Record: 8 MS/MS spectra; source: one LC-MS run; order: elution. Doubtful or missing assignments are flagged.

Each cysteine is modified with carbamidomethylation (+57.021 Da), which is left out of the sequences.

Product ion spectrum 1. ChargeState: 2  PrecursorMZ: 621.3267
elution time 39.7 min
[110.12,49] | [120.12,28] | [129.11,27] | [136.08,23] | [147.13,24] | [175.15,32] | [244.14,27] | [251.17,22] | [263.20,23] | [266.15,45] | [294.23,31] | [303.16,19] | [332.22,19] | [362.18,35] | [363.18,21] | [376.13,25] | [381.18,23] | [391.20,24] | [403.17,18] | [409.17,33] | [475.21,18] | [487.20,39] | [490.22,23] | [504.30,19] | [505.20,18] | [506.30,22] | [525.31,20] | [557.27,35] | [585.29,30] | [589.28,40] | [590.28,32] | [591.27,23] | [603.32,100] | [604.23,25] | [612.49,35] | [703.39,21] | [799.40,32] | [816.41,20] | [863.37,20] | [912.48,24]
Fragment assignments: nothing assigned
Best hit: none found

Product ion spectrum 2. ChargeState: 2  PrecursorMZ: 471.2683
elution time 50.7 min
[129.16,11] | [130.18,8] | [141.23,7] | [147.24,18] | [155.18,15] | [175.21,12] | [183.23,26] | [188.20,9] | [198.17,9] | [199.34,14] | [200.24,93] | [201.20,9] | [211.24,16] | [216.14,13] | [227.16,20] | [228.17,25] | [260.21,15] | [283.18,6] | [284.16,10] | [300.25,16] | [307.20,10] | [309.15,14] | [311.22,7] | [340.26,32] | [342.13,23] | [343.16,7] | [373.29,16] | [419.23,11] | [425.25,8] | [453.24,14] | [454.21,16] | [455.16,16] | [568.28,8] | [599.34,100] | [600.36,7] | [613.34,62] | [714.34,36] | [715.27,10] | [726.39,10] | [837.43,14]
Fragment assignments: 147.24 = y1 | 260.21 = y2 | 373.29 = y3 | 599.34 = y5 | 300.25 = y5++ | 714.34 = y6 | 228.17 = b2 | 343.16 = b3 | 129.16 = y1-H2O | 200.24 = a2 | 600.36 = y5 iso1 | 715.27 = y6 iso1
Best hit: NLDPELLK, probability 85%; alternatively another sequence or form, probability 15%
Formula: C42H72N10O14

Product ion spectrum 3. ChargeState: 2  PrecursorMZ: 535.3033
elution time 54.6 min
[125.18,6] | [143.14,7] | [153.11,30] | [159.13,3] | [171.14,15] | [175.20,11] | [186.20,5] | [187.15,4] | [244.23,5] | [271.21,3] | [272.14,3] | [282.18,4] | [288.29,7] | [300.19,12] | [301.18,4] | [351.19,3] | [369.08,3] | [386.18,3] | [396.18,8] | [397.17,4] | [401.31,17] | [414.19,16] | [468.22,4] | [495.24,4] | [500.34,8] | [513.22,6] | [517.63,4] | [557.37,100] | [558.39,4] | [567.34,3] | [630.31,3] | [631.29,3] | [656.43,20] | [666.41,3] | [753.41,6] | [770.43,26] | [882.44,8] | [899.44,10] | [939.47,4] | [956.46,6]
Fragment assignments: nothing assigned
Best hit: unidentified

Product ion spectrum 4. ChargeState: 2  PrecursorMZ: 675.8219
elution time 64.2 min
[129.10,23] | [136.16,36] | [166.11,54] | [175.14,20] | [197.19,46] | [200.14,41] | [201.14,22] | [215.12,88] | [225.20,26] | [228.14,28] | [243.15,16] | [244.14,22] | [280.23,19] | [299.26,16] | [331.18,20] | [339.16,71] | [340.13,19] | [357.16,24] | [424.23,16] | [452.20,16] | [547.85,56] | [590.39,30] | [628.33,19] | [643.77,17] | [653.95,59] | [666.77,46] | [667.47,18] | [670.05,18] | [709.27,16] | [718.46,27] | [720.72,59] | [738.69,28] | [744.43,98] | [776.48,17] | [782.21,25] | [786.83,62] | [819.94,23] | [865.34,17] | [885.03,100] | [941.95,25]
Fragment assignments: nothing assigned
Best hit: unknown

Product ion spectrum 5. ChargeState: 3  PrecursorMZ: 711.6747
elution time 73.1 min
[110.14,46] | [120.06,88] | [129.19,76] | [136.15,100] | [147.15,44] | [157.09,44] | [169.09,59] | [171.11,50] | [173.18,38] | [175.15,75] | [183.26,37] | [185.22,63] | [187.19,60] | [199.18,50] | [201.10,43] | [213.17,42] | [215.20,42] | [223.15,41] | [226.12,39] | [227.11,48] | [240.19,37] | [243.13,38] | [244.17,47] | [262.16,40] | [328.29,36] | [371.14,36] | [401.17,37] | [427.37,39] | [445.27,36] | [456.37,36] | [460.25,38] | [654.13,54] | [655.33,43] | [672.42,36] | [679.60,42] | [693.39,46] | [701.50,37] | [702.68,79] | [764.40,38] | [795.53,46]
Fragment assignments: 175.15 = y1 | 427.37 = b7++ | 157.09 = y1-H2O | 110.14 = immonium H | 136.15 = immonium Y
Best hit: QGMHRNEYTGWYQPLPR, probability 25%; alternatively another sequence or form, probability 75%

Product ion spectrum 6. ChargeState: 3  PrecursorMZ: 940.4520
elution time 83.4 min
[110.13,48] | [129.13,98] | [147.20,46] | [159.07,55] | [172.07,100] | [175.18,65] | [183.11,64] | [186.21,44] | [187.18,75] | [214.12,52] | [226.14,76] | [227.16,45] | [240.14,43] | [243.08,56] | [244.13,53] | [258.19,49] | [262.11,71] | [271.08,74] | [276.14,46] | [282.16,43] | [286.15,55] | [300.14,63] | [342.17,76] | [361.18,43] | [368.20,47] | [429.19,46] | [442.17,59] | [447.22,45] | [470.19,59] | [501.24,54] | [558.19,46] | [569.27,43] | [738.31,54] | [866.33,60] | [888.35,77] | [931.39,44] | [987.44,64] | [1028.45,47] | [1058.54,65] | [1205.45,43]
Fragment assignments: nothing assigned
Best hit: unidentified

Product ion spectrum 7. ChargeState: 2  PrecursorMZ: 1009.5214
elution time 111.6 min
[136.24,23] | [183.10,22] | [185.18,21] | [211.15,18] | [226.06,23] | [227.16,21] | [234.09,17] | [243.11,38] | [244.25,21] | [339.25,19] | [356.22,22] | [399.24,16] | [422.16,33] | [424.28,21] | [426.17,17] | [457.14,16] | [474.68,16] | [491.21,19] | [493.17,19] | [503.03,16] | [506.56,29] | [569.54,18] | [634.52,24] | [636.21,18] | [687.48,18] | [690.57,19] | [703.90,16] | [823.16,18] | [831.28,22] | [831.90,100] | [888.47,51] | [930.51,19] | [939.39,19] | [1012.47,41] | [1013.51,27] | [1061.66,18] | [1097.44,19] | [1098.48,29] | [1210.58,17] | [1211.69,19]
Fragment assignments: nothing assigned
Best hit: no confident match

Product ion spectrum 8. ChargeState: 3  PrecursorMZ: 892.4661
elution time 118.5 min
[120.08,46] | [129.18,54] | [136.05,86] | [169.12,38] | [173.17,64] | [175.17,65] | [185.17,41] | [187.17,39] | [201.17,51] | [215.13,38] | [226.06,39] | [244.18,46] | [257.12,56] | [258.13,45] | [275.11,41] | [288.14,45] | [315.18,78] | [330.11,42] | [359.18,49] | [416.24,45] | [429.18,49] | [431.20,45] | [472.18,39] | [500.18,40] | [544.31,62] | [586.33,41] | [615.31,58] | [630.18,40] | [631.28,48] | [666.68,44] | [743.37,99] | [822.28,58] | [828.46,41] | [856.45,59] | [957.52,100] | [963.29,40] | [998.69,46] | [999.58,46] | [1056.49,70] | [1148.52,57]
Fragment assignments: 175.17 = y1 | 431.20 = y4 | 544.31 = y5 | 615.31 = y6 | 743.37 = y7 | 856.45 = y8 | 957.52 = y9 | 1056.49 = y10 | 472.18 = b4 | 1148.52 = b10 | 666.68 = b12++ | 201.17 = a2 | 315.18 = a3
Best hit: LDNETM[Oxidation]TLDVIASSLVTLQALNAAR, probability 90%
Formula: C113H195N31O41S

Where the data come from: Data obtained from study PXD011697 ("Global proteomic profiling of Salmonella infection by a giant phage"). The sample analysed here came from Salmonella phage SPN3US. The peptides come from proteins digested with trypsin. Mass spectrometer: Orbitrap Fusion Lumos. Fragment m/z values are accurate only to about 0.5.